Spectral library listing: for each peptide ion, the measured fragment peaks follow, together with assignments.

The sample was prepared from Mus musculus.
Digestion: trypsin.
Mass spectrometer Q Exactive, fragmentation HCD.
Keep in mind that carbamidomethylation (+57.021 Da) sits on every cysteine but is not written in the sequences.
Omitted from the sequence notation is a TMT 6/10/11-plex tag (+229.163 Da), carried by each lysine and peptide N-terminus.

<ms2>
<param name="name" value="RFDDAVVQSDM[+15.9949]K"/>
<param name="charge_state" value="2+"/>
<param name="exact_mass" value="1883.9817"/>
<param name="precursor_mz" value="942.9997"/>
<m_z>101.223 101.279 101.334 175.157 176.160 188.160 230.171 247.197 273.213 301.244 344.250 369.245 376.276 386.272 459.314 488.296 505.345 523.311 533.341 550.367 574.340 576.383 631.339 648.368 661.371 665.394 691.411 703.916 745.381 746.368 763.394 789.430 817.405 833.438 834.431 881.480 888.498 893.975 901.991 902.490 905.503 911.000 911.501 916.474 917.475 933.499 934.498 934.986 936.489 987.569 1004.575 1032.573 1033.570 1058.606 1173.635 1174.637 1334.684 1345.660 1362.688 1435.722 1463.731 1647.835 1663.866 1665.867</m_z>
<rel>2 4 2 2 6 5 52 2 7 8 24 4 20 18 95 10 5 7 3 5 7 4 13 44 13 5 7 4 5 14 59 6 4 4 6 3 12 4 5 21 5 59 100 4 4 2 6 2 5 2 4 4 4 23 7 9 4 5 23 4 3 5 7 11</rel>
<label>"" "" "" "" "" "" "tag ion" "" "" "" "" "" "y1" "b1" "y2-CH4SO" "" "a2" "y2" "b2" "" "y3-CH4SO" "" "b3-NH3" "b3" "y4-CH4SO" "" "" "" "b4-H2O" "b4-NH3" "b4" "y5-CH4SO" "b5-NH3" "" "b5" "" "y6-CH4SO" "" "" "" "a6" "prec-CH4SO(2+)" "prec-CH4SO(2+) 13C" "b6-NH3" "b6-NH3 13C" "b6" "" "" "" "y7-CH4SO" "a7" "b7" "b7 13C" "y8-CH4SO" "y9-CH4SO" "y9-CH4SO 13C" "a10" "b10-NH3" "b10" "y11-CH4SO" "" "" "" ""</label>
</ms2>
Estimated probability: 99%